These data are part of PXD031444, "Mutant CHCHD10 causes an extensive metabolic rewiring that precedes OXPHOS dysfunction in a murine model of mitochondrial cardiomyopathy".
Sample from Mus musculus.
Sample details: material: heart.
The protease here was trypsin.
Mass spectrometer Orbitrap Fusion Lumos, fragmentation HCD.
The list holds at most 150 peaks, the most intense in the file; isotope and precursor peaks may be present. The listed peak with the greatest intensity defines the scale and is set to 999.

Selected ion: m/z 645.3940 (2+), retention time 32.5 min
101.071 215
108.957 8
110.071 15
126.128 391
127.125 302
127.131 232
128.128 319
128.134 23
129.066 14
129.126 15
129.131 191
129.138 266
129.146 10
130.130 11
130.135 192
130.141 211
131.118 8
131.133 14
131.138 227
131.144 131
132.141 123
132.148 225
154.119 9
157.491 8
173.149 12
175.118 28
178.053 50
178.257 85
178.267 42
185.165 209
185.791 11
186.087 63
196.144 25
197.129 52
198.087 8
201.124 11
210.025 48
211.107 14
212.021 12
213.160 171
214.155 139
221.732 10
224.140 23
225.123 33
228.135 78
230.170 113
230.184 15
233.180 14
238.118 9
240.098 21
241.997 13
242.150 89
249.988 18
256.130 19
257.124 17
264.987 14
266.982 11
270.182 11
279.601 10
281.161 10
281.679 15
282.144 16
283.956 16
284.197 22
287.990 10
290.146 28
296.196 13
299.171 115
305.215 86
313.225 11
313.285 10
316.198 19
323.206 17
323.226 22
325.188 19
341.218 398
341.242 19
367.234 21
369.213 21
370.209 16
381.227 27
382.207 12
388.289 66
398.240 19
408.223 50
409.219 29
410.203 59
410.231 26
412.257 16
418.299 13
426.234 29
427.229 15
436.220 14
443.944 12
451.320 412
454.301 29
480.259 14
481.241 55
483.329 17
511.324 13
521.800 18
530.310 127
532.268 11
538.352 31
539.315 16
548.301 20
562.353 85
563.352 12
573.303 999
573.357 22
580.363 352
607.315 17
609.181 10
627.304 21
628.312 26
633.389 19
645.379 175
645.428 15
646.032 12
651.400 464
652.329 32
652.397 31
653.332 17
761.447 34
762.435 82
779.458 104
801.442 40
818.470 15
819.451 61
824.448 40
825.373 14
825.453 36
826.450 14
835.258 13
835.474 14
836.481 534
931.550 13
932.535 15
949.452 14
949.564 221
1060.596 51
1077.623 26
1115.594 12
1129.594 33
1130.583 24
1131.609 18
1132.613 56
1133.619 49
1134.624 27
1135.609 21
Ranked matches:
  LVQLGQAEK[TMTpro] [0.99]
PTMs: a TMTpro tag on K9
Elemental formula: C51[13C]7H101N13[15N]2O17
Theoretical neutral mass: 1288.7675 Da
Error: +4.6 ppm
Matched intensity: 69%
Protein: Ubiquinone biosynthesis protein COQ9, mitochondrial (Coq9, Q8K1Z0)
Observed mass: 1288.773 Da
Explained peaks: 101.071 (immonium Q), 126.128 (tag reporter), 127.125 (tag reporter), 127.131 (tag reporter), 128.128 (tag reporter), 128.134 (tag reporter), 129.126 (tag reporter), 129.131 (tag reporter), 129.138 (tag reporter), 129.146 (tag reporter), 130.130 (tag reporter), 130.135 (tag reporter), 130.141 (tag reporter), 131.133 (tag reporter), 131.138 (tag reporter), 131.144 (tag reporter), 132.141 (tag reporter), 132.148 (tag reporter), 185.165 (a2), 186.087 (int(GQ)), 213.160 (b2), 214.155 (int(QL-CO)), 228.135 (int(VQ)), 242.150 (int(QL)), 257.124 (int(GQA)), 299.171 (int(QLG)), 305.215 (whole tag), 313.225 (a3), 323.206 (b3-H2O), 341.218 (b3), 370.209 (int(LGQA)), 381.227 (y4-H2O++), 398.240 (int(VQLG)), 410.231 (y5-NH3++), 427.229 (int(QLGQ)), 451.320 (y1), 454.301 (b4), 483.329 (a5), 511.324 (b5), 530.310 (y7-H2O++), 539.315 (y7++), 562.353 (y2-H2O), 563.352 (y2-H2O 13C), 580.363 (y2), 633.389 (y3-H2O), 651.400 (y3), 761.447 (y4-H2O), 762.435 (y4-NH3), 779.458 (y4), 818.470 (y5-H2O), 819.451 (y5-NH3), 836.481 (y5), 931.550 (y6-H2O), 932.535 (y6-NH3), 949.564 (y6), 1060.596 (y7-NH3), 1077.623 (y7)